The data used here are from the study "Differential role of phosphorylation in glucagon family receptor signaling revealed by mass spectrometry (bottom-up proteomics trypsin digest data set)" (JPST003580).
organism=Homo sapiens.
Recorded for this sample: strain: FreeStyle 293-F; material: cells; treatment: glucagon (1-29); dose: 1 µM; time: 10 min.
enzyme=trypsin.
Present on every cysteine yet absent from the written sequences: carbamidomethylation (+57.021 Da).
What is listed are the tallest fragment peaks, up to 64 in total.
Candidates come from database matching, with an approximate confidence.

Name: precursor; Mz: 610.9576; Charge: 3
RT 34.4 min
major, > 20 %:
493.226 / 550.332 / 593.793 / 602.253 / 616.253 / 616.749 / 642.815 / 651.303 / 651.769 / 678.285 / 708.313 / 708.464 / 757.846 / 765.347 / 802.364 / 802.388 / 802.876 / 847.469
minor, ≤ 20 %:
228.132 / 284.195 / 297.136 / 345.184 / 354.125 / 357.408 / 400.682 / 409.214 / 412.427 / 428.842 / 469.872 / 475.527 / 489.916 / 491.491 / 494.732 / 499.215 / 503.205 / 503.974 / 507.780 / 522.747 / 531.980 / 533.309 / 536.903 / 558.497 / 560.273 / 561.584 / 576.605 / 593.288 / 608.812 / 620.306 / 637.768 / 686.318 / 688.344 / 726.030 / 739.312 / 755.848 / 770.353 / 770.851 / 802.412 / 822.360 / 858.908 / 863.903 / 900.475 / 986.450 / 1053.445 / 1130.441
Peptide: NIDDGTSDRPYSHALVA [55%]
Fragment ions: {"b2": 228.132, "y3-H2O": 284.195, "b6": 616.253, "y15(2+)": 802.364, "y16(2+)": 858.908, "b10-H2O": 1053.445}